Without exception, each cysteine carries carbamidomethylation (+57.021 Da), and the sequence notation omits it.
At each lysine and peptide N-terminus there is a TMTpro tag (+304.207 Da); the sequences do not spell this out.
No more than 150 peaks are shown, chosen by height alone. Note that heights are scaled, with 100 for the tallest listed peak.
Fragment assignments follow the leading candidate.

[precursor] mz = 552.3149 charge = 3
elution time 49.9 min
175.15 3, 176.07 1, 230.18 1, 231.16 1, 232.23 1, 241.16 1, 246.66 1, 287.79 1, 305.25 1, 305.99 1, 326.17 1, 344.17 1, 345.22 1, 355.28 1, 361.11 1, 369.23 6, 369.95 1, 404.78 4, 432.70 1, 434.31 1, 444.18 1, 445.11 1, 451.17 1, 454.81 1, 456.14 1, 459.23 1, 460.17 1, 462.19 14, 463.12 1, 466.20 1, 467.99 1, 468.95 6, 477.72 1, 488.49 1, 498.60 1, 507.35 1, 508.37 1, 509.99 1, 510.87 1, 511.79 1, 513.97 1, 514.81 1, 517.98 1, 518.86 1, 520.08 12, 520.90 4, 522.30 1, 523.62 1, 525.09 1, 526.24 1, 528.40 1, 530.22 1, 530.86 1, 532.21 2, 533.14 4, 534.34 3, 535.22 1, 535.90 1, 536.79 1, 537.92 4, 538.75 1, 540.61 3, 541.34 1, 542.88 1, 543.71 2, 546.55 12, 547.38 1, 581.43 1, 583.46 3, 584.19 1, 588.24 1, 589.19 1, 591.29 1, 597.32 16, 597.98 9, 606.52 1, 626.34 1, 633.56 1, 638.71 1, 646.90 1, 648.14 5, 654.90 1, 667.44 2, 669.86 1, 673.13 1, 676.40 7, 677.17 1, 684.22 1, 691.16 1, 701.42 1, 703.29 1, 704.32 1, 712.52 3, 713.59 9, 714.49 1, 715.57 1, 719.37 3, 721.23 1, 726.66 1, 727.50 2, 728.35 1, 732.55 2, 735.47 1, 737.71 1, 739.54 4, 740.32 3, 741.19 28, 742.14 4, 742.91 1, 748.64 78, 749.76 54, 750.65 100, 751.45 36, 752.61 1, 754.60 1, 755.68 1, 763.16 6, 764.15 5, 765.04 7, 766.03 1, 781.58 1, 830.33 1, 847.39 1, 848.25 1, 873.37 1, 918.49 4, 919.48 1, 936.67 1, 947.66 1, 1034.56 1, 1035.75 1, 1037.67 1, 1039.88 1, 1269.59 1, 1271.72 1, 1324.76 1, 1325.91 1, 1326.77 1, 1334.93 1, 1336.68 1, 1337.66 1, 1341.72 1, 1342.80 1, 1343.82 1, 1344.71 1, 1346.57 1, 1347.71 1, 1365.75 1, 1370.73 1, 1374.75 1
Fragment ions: y1 +R (175.15), y4 +TGE (462.19), y6 +QE (719.37), y8 +AQ (918.49), b1^2 +K (369.23), b2^2 +A (404.78), b3^2 +Q (468.95), b4^2 +Q (533.14), b5^2 +E (597.32), b6^2 +T (648.14), b7^2 +G (676.40), b8^2 +E (741.19), precursor-18^3 (546.55), y4 13C (463.12), y8 13C (919.48)
Hits: {"KAQQETGER": 0.99}
Molecular formula: C57[13C]14H121N17[15N]4O23; Share of listed intensity explained: 21%; Bond coverage: 8 of 8; Measured neutral mass: 1653.923 Da; Residues whose order the peaks leave open: none

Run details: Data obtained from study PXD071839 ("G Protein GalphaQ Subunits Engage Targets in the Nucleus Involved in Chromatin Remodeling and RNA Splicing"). Species sampled: Homo sapiens. Recorded for this sample: strain: HEK293A; material: cells; extract: streptavidin pulldown of biotinylated proteins; multiplexed conditions: Galphaq(Q209L)-TurboID, Galphaq(wild type)-TurboID, TurboID-CaaX control. The protease used was trypsin. Instrument and fragmentation method: Orbitrap Fusion, CID. The fragment scans are low resolution (about ±0.5 m/z).